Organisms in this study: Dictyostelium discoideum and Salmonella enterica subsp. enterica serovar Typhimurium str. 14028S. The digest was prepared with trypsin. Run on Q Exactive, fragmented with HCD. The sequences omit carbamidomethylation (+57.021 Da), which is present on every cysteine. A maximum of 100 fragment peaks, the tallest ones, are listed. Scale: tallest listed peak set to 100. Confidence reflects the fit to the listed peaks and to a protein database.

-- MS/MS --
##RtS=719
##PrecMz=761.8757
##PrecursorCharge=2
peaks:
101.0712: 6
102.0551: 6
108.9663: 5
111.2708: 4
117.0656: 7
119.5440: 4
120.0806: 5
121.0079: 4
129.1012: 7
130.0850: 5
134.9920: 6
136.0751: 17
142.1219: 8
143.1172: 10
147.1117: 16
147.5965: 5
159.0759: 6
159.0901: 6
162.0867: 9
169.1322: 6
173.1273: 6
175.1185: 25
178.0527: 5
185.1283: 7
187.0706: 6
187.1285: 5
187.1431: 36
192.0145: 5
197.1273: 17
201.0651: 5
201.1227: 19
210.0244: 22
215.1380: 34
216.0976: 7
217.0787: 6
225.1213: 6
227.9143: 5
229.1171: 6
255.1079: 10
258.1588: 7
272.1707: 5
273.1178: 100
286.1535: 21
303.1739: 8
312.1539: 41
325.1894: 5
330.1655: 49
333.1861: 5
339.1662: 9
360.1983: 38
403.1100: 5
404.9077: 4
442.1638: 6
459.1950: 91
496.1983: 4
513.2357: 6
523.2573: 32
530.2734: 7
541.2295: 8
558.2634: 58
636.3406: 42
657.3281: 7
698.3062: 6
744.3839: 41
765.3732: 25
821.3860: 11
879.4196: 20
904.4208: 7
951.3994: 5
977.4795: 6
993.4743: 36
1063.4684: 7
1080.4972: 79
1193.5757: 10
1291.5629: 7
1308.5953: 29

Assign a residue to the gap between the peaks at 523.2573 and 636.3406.
The two peaks differ by 113.0833; this matches leucine or isoleucine (L/I), residue mass 113.0841.

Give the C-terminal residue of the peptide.
Arginine, R.

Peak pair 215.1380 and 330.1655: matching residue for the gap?
Observed 115.0275, residue mass 115.0269, matched to aspartate (D).

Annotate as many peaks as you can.
ion	m/z
Imm-E	102.0551
Imm-Y	136.0751
internal-LS-CO	173.1273
y1	175.1185
a2	187.1431
b2-H2O	197.1273
internal-LS	201.1227
b2	215.1380
internal-TD	217.0787
internal-DL	229.1171
y3-NH3	286.1535
y3	303.1739
b3-H2O	312.1539
b3	330.1655
y4	360.1983
y5	523.2573
b5	530.2734
y6	636.3406
y7	765.3732
y8	879.4196
y9	993.4743
y10-NH3	1063.4684
y10	1080.4972
y11	1193.5757
y12-NH3	1291.5629
y12	1308.5953

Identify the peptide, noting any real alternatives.
LTDLSNNELYGGAR
Reliability: 0.99

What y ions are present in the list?
y1, y3, y4, y5, y6, y7, y8, y9, y10, y11 and y12.

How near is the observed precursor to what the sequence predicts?
Using the theoretical m/z of 761.8784, one obtains an error of -3.6 ppm.

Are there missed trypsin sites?
Missed sites: 0.

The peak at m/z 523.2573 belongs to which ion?
At m/z 523.2573: y5, corresponding to the last 5 residues (YGGAR), charge 1+.